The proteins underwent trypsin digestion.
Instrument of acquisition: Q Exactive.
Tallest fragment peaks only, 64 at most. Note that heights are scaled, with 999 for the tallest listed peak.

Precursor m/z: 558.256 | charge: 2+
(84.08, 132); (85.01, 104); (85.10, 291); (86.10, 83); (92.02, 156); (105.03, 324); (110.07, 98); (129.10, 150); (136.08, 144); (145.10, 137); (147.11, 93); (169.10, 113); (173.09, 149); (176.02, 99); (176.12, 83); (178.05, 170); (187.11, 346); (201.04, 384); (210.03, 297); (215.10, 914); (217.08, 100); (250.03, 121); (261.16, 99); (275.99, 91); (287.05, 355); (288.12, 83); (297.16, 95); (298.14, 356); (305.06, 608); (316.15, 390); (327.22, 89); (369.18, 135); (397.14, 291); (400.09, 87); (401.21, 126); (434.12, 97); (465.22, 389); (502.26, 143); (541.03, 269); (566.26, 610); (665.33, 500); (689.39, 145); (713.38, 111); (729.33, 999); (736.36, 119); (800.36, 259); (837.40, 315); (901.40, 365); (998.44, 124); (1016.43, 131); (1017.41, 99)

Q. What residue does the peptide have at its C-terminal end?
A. Lysine, K.

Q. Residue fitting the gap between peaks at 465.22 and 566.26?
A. The spacing comes out at 101.04. That corresponds to threonine (T), residue mass 101.05.

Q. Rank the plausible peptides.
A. VDTAYTGM[Oxidation]NK [99%]

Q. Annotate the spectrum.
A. K-NH3 immonium 84.08 | y1-H2O 129.10 | Y immonium 136.08 | int. TA-CO 145.10 | y1 147.11 | int. TA 173.09 | a2 187.11 | b2 215.10 | int. DT 217.08 | y2 261.16 | int. DTA 288.12 | b3-H2O 298.14 | b3 316.15 | b4-H2O 369.18 | y4-CH4SO 401.21 | y4 465.22 | y5-CH4SO 502.26 | y5 566.26 | y6-CH4SO 665.33 | y6 729.33 | y7-CH4SO 736.36 | y7 800.36 | y8 901.40 | y9-H2O 998.44 | y9 1016.43

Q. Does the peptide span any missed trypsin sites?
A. No missed sites.

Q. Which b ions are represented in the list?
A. b2 and b3.

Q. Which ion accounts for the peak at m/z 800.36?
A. The ion observed at m/z 800.36 is y7. It represents the last 7 residues (AYTGMNK), charge 1+.

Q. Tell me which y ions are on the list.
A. y1, y2, y4, y5, y6, y7, y8 and y9.